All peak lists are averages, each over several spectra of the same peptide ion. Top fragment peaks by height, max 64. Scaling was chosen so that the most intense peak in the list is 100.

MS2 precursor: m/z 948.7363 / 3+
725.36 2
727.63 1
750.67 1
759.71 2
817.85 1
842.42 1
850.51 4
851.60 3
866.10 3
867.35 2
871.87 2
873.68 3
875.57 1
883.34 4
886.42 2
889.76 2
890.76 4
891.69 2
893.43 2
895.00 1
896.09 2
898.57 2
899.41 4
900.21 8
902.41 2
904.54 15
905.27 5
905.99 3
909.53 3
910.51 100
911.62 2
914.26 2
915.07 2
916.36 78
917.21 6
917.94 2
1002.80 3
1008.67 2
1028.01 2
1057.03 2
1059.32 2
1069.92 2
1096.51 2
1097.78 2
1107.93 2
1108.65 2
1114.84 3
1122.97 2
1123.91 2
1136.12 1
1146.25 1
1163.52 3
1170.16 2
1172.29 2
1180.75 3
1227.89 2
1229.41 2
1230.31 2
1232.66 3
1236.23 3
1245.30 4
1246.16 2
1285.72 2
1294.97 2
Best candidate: EKEDQIEEIDELENNQEDSS[+79.9663]KKD, 0.50 / EKEDQIEEIDELENNQEDS[+79.9663]SKKD, 0.45
Too few site-determining ions to place the modification firmly.
Matched peaks (top candidate):
  725.36 b6-18
  866.10 y14^2
  900.21 y22-17^3 or y22-18^3
  904.54 b22^3
  916.36 p-98^3
  1180.75 y20-98^2

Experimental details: The sample material stems from Plasmodium falciparum. These are CID spectra. The fragment scans are low resolution (about ±0.5 m/z).